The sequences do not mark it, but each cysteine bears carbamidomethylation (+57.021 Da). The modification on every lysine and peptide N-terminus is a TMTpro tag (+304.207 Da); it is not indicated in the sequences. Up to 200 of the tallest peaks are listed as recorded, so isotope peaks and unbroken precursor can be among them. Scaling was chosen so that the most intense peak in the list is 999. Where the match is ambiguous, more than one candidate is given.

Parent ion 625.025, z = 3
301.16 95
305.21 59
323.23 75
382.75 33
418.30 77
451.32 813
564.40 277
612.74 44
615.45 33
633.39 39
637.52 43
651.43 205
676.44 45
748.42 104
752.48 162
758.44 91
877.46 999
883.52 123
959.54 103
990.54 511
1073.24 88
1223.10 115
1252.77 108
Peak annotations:
- 451.32: y1+
- 564.40: y2+
- 651.43: y3+
- 752.48: y4+
- 883.52: y5+
- 418.30: b1+
- 633.39: b3+
- 748.42: b4+
- 877.46: b5+
- 990.54: b6+
- 305.21: intact tag
Peptide candidates:
1) INTDEIMTSLK | secure
Formula: C69[13C]14H143N15[15N]4O26S | Theoretical neutral mass: 1872.0523 Da | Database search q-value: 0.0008 | From protein: Collagen alpha-1(III) chain (COL3A1, P02461) | Protein positions: 1229-1239 | Species: Homo sapiens | Neutral mass: 1872.053 Da

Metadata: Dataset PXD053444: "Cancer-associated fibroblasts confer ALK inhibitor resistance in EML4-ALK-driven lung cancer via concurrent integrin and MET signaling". Species: Homo sapiens. Conditions of this sample: run type: fraction series; extract: whole proteome (no phospho-enrichment); tmt channels: vehicle (DMSO) or ALK inhibitor (AL1), monoculture or coculture with fibroblasts, 4 replicates each; fraction: 18. Digestion was done with trypsin. Spectra were acquired on Q Exactive.